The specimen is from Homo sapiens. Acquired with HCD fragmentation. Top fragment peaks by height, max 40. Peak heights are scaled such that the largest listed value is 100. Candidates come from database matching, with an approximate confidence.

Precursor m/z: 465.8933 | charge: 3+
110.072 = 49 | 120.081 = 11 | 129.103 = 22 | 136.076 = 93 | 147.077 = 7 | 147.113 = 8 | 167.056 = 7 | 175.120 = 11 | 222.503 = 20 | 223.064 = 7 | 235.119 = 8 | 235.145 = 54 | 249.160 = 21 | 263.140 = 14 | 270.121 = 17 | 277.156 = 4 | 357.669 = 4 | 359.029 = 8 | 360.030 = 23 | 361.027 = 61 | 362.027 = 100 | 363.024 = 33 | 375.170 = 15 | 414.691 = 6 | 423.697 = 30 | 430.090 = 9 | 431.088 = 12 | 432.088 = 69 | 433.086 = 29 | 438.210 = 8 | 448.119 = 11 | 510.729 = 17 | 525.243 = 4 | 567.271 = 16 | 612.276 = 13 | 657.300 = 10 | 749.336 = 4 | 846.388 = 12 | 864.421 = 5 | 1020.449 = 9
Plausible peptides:
#1 VYISSPHSSPAHN (0.99)
Mods: none
Chemical formula: C61H90N18O20
Error: +0.1 ppm
Intensity explained: 46%
Source protein: WD repeat-containing protein 11 (WDR11, Q9BZH6)
Protein positions: 201-213
Measured neutral mass: 1394.658 Da
Order not fixed by the main ion series: V1-Y2, P10-A11, H12-N13
Peak identities: 136.08 [imm(Y)], 235.15 [a2], 110.07 [imm(H)], 423.70 [y8++], 249.16 [internal YI-CO], 270.12 [y2], 510.73 [y10++], 567.27 [y11++], 375.17 [y7++], 263.14 [b2], 612.28 [y6], 846.39 [y8], 1020.45 [y10], 438.21 [y4], 235.12 [internal PH], 414.69 [y8-H2O++], 749.34 [y7], 525.24 [y5], 277.16 [internal YI]